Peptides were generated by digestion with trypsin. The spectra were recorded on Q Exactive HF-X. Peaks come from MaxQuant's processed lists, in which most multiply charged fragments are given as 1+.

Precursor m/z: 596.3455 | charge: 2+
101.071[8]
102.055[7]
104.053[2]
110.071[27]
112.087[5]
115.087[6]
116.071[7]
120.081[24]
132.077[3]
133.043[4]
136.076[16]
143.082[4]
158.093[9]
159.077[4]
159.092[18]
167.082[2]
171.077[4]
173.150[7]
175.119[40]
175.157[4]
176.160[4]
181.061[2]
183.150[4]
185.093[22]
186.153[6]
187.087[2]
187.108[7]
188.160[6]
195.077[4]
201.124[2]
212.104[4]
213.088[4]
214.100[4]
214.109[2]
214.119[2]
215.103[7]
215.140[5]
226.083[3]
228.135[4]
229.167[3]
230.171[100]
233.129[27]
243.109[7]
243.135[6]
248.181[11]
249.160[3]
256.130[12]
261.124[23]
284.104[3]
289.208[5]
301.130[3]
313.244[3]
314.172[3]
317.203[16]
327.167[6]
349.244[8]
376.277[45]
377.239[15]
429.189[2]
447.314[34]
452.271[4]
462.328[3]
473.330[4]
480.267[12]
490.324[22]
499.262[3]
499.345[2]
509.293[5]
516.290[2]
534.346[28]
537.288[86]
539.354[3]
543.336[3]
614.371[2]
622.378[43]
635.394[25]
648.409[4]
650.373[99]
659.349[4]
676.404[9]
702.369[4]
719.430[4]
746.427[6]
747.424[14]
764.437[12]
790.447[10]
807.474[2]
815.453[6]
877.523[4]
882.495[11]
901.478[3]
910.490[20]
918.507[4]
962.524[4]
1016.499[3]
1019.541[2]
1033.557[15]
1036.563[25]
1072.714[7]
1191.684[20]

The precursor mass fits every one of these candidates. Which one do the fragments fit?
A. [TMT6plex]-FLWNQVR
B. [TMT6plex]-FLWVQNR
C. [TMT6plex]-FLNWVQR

Option: A; peptide: [TMT6plex]-FLWNQVR.

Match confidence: 0.98
Annotation: 175.119: y1, 516.290: y4, 702.369: y5, 815.453: y6, 377.239: b1, 490.324: b2, 676.404: b3, 790.447: b4, 918.507: b5, 158.093: y1-NH3, 499.262: y4-NH3, 901.478: b5-NH3, 349.244: a1, 462.328: a2, 648.409: a3, 1191.684: prec, 101.071: Q immonium, 112.087: R-NH3 immonium, 120.081: F immonium, 159.092: W immonium, 230.171: whole tag